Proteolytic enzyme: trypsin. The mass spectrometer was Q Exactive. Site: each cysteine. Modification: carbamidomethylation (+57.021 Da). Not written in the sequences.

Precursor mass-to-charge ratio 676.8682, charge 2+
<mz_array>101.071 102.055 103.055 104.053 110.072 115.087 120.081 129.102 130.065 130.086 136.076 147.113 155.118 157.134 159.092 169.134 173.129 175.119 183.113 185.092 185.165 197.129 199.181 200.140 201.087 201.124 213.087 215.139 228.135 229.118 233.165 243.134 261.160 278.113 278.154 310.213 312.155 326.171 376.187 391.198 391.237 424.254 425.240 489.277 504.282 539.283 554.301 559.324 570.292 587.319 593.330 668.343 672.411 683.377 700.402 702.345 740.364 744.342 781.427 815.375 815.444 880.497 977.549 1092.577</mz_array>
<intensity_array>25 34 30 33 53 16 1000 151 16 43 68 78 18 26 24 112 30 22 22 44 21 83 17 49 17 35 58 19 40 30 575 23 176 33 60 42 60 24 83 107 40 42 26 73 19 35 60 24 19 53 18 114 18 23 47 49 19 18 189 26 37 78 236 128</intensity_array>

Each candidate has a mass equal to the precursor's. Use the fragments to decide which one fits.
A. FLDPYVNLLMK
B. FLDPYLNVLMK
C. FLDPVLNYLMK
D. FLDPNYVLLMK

The answer is C. For the b and y ions, the match counts are 9 for A, 9 for B, 12 for C and 9 for D.

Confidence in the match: confident
Peak identities: 147.113 = y1 | 278.154 = y2 | 391.237 = y3 | 554.301 = y4 | 668.343 = y5 | 781.427 = y6 | 880.497 = y7 | 977.549 = y8 | 489.277 = y8++ | 1092.577 = y9 | 261.160 = b2 | 376.187 = b3 | 129.102 = y1-H2O | 130.086 = y1-NH3 | 233.165 = a2 | 169.134 = internal PV-CO | 185.092 = internal DP-CO | 197.129 = internal PV | 200.140 = internal LN-CO | 201.124 = internal LD-CO | 213.087 = internal DP | 228.135 = internal LN | 229.118 = internal LD | 278.113 = internal NY | 310.213 = internal PVL | 312.155 = internal DPV | 326.171 = internal LDP | 391.198 = internal LNY | 424.254 = internal PVLN | 425.240 = internal LDPV | 504.282 = internal LNYL | 587.319 = internal PVLNY | 700.402 = internal PVLNYL | 104.053 = imm(M) | 120.081 = imm(F) | 136.076 = imm(Y)